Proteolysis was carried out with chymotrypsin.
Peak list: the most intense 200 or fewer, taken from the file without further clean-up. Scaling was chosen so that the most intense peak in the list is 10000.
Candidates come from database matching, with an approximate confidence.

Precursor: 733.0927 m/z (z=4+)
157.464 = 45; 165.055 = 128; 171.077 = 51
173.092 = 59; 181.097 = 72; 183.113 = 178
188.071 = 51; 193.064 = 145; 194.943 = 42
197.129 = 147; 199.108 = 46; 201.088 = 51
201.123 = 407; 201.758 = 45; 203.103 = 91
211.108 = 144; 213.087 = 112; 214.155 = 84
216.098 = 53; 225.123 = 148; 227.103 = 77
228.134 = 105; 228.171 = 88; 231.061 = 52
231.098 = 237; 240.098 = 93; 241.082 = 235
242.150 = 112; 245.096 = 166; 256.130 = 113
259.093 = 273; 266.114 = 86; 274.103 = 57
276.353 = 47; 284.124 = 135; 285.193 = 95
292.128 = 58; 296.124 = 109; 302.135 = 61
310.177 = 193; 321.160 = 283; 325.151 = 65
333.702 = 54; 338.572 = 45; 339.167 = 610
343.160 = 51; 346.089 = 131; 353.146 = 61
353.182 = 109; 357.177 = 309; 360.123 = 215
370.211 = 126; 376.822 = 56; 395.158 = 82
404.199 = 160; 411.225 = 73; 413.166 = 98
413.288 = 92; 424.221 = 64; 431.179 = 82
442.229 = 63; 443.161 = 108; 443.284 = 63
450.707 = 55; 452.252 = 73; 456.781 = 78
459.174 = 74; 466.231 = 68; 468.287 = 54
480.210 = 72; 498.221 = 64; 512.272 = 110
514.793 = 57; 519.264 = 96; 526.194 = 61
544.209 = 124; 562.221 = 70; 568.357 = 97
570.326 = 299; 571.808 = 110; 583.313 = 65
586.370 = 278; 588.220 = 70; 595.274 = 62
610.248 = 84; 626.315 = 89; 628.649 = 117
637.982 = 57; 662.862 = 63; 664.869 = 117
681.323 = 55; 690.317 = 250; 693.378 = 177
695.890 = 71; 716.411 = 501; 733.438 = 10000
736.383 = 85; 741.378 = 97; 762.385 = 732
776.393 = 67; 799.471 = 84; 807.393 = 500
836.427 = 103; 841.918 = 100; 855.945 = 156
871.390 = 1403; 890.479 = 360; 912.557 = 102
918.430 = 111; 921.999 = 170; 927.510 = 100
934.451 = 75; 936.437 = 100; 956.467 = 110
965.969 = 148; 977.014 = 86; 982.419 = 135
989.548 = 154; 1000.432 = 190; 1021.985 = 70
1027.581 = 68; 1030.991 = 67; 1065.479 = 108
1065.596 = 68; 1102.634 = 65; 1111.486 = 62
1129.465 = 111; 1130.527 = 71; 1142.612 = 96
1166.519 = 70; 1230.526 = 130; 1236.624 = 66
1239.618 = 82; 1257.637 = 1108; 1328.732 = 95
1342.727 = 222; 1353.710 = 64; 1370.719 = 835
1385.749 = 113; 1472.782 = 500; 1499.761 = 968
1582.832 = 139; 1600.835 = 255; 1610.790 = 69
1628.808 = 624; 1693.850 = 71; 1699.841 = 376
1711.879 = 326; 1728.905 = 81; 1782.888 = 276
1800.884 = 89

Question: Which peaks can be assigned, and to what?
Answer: 310.18 (y2), 411.23 (y3), 512.27 (y4), 871.39 (y7), 1000.43 (y8), 1129.47 (y9), 1230.53 (y10), 285.19 (b3), 413.29 (b4), 799.47 (b7), 912.56 (b8), 456.78 (b8++), 1027.58 (b9), 1142.61 (b10), 571.81 (b10++), 1257.64 (b11), 1370.72 (b12), 1499.76 (b13), 1628.81 (b14), 1699.84 (b15), 1800.88 (b16), 807.39 (y7-CH4SO), 936.44 (y8-CH4SO), 982.42 (y8-H2O), 1065.48 (y9-CH4SO), 1166.52 (y10-CH4SO), 1239.62 (b11-H2O), 741.38 (b13-H2O++), 1610.79 (b14-H2O), 841.92 (b15-NH3++), 1782.89 (b16-H2O), 956.47 (b17-H2O++), 1342.73 (a12), 284.12 (internal EAT-H2O), 302.14 (internal EAT), 346.09 (internal DDD), 360.12 (internal PM(ox)D), 431.18 (internal EEAT), 459.17 (internal LDDD), 562.22 (internal PM(ox)DTT), 690.32 (internal PM(ox)DTTK)

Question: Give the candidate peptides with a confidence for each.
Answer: KGVKKEELDDDIEEATEEPM(ox)DTTKY (99%)

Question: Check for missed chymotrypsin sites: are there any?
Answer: Cleavage did not occur after L8; the total is 1.

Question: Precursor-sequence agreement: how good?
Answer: The m/z calculates to 733.0931, so the error is -0.6 ppm.

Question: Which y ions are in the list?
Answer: y2, y3, y4, y7, y8, y9 and y10.